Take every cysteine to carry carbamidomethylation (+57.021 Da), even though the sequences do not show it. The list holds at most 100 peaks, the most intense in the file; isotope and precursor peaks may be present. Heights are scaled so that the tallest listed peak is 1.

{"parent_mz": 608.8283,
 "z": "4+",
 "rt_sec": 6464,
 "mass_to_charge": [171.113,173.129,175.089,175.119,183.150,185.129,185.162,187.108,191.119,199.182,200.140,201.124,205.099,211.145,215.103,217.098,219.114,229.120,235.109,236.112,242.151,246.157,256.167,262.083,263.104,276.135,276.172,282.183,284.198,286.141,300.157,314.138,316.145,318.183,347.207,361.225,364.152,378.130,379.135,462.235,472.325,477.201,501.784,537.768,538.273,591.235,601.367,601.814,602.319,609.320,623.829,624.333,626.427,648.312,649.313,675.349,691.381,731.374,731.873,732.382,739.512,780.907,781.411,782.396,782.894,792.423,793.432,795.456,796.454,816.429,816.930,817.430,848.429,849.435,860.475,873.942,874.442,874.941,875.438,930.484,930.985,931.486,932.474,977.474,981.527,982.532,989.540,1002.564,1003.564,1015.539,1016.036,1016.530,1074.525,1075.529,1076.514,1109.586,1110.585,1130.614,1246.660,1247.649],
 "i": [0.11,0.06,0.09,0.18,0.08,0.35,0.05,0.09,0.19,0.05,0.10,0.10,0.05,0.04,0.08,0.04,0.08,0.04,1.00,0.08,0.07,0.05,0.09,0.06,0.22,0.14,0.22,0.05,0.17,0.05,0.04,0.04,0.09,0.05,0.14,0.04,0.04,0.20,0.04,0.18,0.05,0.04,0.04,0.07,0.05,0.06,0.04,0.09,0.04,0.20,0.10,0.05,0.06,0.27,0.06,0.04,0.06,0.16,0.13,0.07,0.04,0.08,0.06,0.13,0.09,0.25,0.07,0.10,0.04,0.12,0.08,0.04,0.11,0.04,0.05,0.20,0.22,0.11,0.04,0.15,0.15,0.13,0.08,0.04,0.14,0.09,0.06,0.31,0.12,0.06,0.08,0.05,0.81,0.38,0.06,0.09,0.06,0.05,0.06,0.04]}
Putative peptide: LAAFGLLDAVSQHQWGHELIAR
Reliability: 0.99
Precursor mass error: +3.3 ppm
Protein match: 26S proteasome non-ATPase regulatory subunit 5 (A0A8R2APU6)
Protein positions: 416-437
Protein's organism: Bombyx mori
Precursor neutral mass: 2431.284 Da
Residues whose order the peaks leave open: L1-A2, G5-L6, S11-Q12, G16-H17
Explained peaks:
mz,ion
175.12,y1
185.13,b2
246.16,y2
256.17,b3
276.14,internal-AFG
284.20,internal-GLL
286.14,internal-DAV
300.16,internal-LDA
318.18,internal-FGL
472.33,y4
601.37,y5
623.83,y10²⁺
624.33,y10²⁺ 13C
731.37,y12²⁺
731.87,y12²⁺ 13C
780.91,y13²⁺
781.41,y13²⁺ 13C
795.46,y7
796.45,y7 13C
816.43,y14²⁺
816.93,y14²⁺ 13C
817.43,y14²⁺ 13C2
873.94,y15²⁺
874.44,y15²⁺ 13C
874.94,y15²⁺ 13C2
875.44,y15²⁺ 13C3
930.48,y16²⁺
930.99,y16²⁺ 13C
931.49,y16²⁺ 13C2
981.53,y8
982.53,y8 13C
1015.54,y18²⁺
1016.04,y18²⁺ 13C
1016.53,y18²⁺ 13C2
1109.59,y9
1110.59,y9 13C
1246.66,y10
Likely also present: DFDVFKPESLWDTAR (3+, m/z 609.30): b2 263.10, y3 347.21, b3 378.13, y4 462.24, b4 477.20, y5 648.31, y7 848.43, y8 977.47, y9 1074.53

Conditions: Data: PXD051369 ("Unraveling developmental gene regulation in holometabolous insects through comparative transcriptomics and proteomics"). Organism: Bombyx mori. Sample details: material: whole animal; time: pupa, day 3 post-pupation; stage: pupa. Enzyme: trypsin. Fragmentation by HCD; spectra measured on Orbitrap Exploris 480.